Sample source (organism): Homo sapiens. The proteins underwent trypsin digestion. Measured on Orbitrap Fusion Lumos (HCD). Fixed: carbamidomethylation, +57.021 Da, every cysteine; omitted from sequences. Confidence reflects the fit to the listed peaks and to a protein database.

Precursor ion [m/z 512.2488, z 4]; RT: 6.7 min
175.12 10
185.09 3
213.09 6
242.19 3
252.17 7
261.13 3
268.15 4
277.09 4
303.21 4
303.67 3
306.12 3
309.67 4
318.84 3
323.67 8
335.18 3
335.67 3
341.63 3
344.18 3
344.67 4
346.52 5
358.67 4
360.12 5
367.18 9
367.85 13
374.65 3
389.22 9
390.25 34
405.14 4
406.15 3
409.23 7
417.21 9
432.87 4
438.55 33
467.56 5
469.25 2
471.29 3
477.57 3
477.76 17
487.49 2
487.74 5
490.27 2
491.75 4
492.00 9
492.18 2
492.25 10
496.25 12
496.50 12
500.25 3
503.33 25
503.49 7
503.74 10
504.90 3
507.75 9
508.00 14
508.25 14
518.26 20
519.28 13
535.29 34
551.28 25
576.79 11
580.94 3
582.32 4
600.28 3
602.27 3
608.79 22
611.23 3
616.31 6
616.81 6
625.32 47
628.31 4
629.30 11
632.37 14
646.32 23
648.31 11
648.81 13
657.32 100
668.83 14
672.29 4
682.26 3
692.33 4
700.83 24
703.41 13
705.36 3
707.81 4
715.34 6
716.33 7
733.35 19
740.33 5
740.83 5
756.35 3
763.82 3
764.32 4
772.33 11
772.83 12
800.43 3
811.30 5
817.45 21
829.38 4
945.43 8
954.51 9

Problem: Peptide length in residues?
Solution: A total of 17 residues.

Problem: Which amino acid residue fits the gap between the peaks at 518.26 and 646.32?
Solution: The gap comes to 128.06. The residue that fits is glutamine (Q), residue mass 128.06.

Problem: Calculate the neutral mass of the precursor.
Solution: 2044.966 Da, the result of (m/z minus 1.00728) times 4.

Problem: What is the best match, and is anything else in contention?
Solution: KIM[+15.9949]EQSPDM[+15.9949]HNAEISKR
Certainty: 99%

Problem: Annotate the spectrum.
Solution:
  175.12 y1+
  303.21 y2+
  390.25 y3+
  503.33 y4+
  252.17 y4++
  632.37 y5+
  703.41 y6+
  817.45 y7+
  409.23 y7++
  954.51 y8+
  477.76 y8++
  318.84 y8+++
  551.28 y9++
  367.85 y9+++
  608.79 y10++
  657.32 y11++
  438.55 y11+++
  700.83 y12++
  467.56 y12+++
  829.38 y14++
  602.27 y15+++
  242.19 b2+
  389.22 b3+
  518.26 b4+
  646.32 b5+
  323.67 b5++
  733.35 b6+
  367.18 b6++
  945.43 b8+
  672.29 b11++
  707.81 b12++
  772.33 b13++
  800.43 y7-NH3+
  469.25 y8-NH3++
  519.28 y9-CH4SO++
  576.79 y10-CH4SO++
  600.28 y10-NH3++
  625.32 y11-CH4SO++
  648.31 y11-H2O++
  648.81 y11-NH3++
  668.83 y12-CH4SO++
  692.33 y12-NH3++
  756.35 y13-NH3++
  500.25 b4-H2O+
  582.32 b5-CH4SO+
  628.31 b5-H2O+
  629.30 b5-NH3+
  715.34 b6-H2O+
  716.33 b6-NH3+
  358.67 b6-NH3++
  763.82 b13-NH3++
  490.27 a4+
  705.36 a6+
  496.25 parent-CH4SO++++
  507.75 parent-H2O++++
  508.00 parent-NH3++++
  185.09 internal-SP
  213.09 internal-PD
  261.13 internal-IM[+15.9949]
  277.09 internal-M[+15.9949]E
  360.12 internal-PDM[+15.9949]
  405.14 internal-M[+15.9949]EQ
  492.18 internal-M[+15.9949]EQS
  611.23 internal-PDM[+15.9949]HN
  682.26 internal-PDM[+15.9949]HNA
  496.50 parent-CH4SO++++ iso1
  508.25 parent-NH3++++ iso1
  764.32 b13-NH3++ iso1
  772.83 b13++ iso1

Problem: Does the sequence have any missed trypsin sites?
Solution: Yes, 2: after K1 and K16.

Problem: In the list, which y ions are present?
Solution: y1, y2, y3, y4, y5, y6, y7, y8, y9, y10, y11, y12, y14 and y15.

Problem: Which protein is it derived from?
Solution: Transcription factor SOX-11 (SOX11, P35716), residues 66 to 82; the same sequence is also encoded elsewhere (other genes: 1).